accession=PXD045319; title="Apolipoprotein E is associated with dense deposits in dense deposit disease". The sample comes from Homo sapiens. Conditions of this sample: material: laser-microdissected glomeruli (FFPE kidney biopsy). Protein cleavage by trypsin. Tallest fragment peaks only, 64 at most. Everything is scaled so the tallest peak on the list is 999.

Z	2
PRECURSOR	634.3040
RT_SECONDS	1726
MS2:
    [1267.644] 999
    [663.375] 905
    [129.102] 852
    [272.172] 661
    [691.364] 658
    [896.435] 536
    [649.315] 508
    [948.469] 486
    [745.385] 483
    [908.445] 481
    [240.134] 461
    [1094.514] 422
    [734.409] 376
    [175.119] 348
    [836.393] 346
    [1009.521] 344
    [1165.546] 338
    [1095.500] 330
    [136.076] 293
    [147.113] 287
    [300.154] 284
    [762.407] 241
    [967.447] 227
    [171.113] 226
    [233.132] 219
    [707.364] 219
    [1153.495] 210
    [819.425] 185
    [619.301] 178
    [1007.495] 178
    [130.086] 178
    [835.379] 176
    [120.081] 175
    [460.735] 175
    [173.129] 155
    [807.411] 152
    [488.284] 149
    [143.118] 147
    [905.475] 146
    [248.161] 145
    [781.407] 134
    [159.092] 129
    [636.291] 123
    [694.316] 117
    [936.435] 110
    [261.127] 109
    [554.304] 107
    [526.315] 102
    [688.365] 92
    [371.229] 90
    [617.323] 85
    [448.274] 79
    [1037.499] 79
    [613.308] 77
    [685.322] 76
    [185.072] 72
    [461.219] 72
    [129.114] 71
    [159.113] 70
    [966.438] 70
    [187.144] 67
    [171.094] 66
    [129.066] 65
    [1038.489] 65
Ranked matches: {"M[Oxidation]LAELYGSDPR": "highly likely"}
Modified residues: oxidation on M1
Monoisotopic mass: 1266.5914 Da
Bond coverage: 5 of 10
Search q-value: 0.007
Source protein: Cadherin-5 (CDH5, P33151)
Location: 769-779
Taxon: Homo sapiens
Neutral mass: 1266.593 Da
Order not fixed by the main ion series: M1-L2, E4-L5, Y6-D9
Peak annotations: immonium R (129.114), immonium Y (136.076), y(1) (175.119), a(2) (233.132), b(2) (261.127), y(2) (272.172), y(6) (694.316), y(8) (936.435)
Probable second peptide in the scan: EKIDFADTVTK/2 at m/z 633.83, with y(1) (147.113), y(2) (248.161), b(3) (371.229), y(4) (448.274), y(7) (781.407), y(8) (896.435), y(9) (1009.521)